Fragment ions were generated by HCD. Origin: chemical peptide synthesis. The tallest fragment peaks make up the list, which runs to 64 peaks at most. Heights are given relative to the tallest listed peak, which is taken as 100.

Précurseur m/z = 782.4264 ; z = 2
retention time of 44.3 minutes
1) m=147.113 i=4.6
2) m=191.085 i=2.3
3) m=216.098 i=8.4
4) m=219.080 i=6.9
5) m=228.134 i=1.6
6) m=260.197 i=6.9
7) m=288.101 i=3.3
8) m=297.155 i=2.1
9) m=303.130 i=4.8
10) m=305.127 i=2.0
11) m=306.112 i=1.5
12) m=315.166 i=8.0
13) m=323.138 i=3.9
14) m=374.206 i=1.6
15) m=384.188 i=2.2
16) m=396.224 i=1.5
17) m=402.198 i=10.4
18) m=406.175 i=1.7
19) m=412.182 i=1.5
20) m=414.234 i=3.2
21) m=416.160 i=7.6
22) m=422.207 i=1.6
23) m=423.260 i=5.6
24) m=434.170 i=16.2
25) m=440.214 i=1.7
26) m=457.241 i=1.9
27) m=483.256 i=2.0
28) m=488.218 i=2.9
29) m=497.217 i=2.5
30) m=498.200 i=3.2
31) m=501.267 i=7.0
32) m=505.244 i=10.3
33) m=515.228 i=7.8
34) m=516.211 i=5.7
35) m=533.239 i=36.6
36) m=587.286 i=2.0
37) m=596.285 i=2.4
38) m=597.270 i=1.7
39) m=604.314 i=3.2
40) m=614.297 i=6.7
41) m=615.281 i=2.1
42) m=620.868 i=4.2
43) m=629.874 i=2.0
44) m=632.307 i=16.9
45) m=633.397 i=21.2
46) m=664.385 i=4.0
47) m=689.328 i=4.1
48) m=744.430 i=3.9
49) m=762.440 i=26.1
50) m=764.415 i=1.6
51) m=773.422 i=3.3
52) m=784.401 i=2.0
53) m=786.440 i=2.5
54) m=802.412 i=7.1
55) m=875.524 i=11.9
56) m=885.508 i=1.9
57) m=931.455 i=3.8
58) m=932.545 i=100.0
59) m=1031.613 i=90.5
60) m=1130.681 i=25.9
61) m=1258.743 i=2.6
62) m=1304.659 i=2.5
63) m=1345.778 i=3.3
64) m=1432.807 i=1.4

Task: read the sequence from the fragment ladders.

Since the precursor at m/z 782.4264 has charge 2+, its neutral mass is 1562.838 Da.

Stepping through the y ions from the C-terminus, beginning from water plus a proton (19.018):
y1 147.113: +128.095 = K
y2 260.197: +113.084 = L/I
y3 423.260: +163.063 = Y
y5 633.397: +210.137 = a gap consistent with L/I + P
y6 762.440: +129.043 = E
y7 875.524: +113.084 = L/I
y8 932.545: +57.021 = G
y9 1031.613: +99.068 = V
y10 1130.681: +99.068 = V
y11 1258.743: +128.062 = Q
y12 1345.778: +87.035 = S
y13 1432.807: +87.029 = S
Gap from the last y ion to MH+: 131.04 = M

For the b series, read from the N-terminus and start from a proton (1.007):
b2 219.080: +218.073 = a gap consistent with A + M(+15.99), or M + S
b3 306.112: +87.032 = S
b4 434.170: +128.058 = Q
b5 533.239: +99.069 = V
b6 632.307: +99.068 = V
b7 689.328: +57.021 = G
b8 802.412: +113.084 = L/I
b9 931.455: +129.043 = E
b? 1304.659: +373.204 = a gap that this step does not resolve
The last b ion falls 241.18 short of MH+ minus water, which corresponds to a gap consistent with K + L/I

That gives MSSQVVGLE[gap 210.137]YLK; these steps do not settle the rest. Mass does not tell L from I, so L stands for either.

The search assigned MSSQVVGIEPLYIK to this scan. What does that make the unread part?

210.137 = PL (calculated 210.137)
The peptide's calculated mass is 1562.838 Da.

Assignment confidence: confident
Ions assigned:
y1	147.113
y2	260.197
y3	423.260
y5	633.397
y6	762.440
y7	875.524
y8	932.545
y9	1031.613
y10	1130.681
y11	1258.743
y11++	629.874
y12	1345.778
y13	1432.807
b2	219.080
b3	306.112
b4	434.170
b5	533.239
b6	632.307
b7	689.328
b8	802.412
b9	931.455
b12	1304.659
y6-H2O	744.430
y11-H2O++	620.868
y12-H2O++	664.385
b3-H2O	288.101
b4-H2O	416.160
b5-H2O	515.228
b5-NH3	516.211
b6-H2O	614.297
b6-NH3	615.281
b8-H2O	784.401
a2	191.085
a4	406.175
a5	505.244
a6	604.314
parent-H2O++	773.422
internal-SQ	216.098
internal-QV	228.134
internal-SQV-H2O	297.155
internal-SSQ	303.130
internal-SQV	315.166
internal-PLY	374.206
internal-SSQV	402.198
internal-SQVV	414.234